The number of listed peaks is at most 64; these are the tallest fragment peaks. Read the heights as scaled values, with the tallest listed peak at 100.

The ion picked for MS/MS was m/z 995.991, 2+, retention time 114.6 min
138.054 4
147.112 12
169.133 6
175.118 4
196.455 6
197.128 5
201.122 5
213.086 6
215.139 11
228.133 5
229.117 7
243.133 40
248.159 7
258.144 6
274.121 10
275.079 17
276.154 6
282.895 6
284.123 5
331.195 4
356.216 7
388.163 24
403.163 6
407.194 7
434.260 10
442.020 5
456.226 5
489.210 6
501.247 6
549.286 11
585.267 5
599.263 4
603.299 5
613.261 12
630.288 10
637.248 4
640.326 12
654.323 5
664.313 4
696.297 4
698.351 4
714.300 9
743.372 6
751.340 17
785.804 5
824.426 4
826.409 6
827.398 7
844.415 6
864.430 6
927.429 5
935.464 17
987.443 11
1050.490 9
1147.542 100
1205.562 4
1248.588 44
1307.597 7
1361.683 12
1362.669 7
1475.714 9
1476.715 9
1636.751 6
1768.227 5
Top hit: LEIC[+57.0215]NLTPDALSDDSVTK, probability 90%
Modifications: carbamidomethylation on C4 | Bond coverage: 15 of 17 | Species: Sparus aurata | Neutral mass: 1989.967 Da | Residues whose order the peaks leave open: L1-E2, S15-V16
What each peak is:
1147.542	y11
1248.588	y12
243.133	b2
388.163	internal-IC[+57.0215]N
751.340	y7
935.464	y9
275.079	internal-C[+57.0215]N
1361.683	y13
147.112	y1
613.261	b5-NH3
215.139	a2
549.286	y5
274.121	internal-IC[+57.0215]
434.260	y4
630.288	b5
1476.715	y14 iso1
1475.714	y14
1050.490	y10
248.159	y2
827.398	b7-NH3
356.216	b3
501.247	internal-IC[+57.0215]NL
864.430	y8
213.086	internal-PD
844.415	b7
489.210	internal-C[+57.0215]NLT
403.163	internal-EIC[+57.0215]
743.372	b6
826.409	b7-H2O
228.133	internal-NL
201.122	internal-LS
284.123	internal-PDA
599.263	internal-PDALSD
664.313	y6

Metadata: In terms of species, the sample is from Sparus aurata. Sample details: material: skin mucus; treatment: hypoxia. The sample was digested using trypsin. Data acquired on Q Exactive.